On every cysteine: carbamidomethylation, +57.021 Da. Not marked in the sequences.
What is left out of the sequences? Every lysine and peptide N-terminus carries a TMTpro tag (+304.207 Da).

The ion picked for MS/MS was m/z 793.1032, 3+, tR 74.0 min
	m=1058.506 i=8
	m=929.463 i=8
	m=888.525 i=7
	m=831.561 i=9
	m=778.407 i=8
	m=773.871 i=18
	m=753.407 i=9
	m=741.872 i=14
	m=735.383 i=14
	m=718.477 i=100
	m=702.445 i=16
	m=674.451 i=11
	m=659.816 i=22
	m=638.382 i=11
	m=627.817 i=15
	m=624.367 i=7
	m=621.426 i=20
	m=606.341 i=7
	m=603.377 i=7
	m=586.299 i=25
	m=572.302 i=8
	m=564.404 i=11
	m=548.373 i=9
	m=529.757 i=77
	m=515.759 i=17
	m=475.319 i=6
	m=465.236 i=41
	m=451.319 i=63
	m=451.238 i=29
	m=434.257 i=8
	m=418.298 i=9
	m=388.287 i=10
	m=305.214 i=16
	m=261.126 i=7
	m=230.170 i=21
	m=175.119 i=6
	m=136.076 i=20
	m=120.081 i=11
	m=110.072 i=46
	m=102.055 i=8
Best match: ETAEGHEIM[Oxidation]LDIPGLK, probability 99%
Error: +0.9 ppm
Explained intensity: 67%
Bonds covered: 12 of 15
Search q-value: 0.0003
Observed mass: 2376.288 Da
Residues whose order the peaks leave open: T2-A3, G5-H6, L10-D11
Fragment annotation: y4 718.477; b7^2 529.757; y1 451.319; imm. H 110.072; b6^2 465.236; b8^2 586.299; b9^2 659.816; y3 621.426; b11^2 773.871; cleaved tag 305.214; b4 735.383; y2 564.404; y5 831.561; imm. E 102.055; b1 434.257; b7 1058.506; b6 929.463; b3 606.341; internal IM[Oxidation] 261.126

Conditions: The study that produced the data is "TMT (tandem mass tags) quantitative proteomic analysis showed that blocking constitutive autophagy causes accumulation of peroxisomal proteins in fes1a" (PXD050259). organism=Arabidopsis thaliana. The sample: material: seedlings; medium: MS solid medium. The peptides result from digestion with trypsin. The mass spectrometer used was Q Exactive HF, with HCD as the fragmentation method.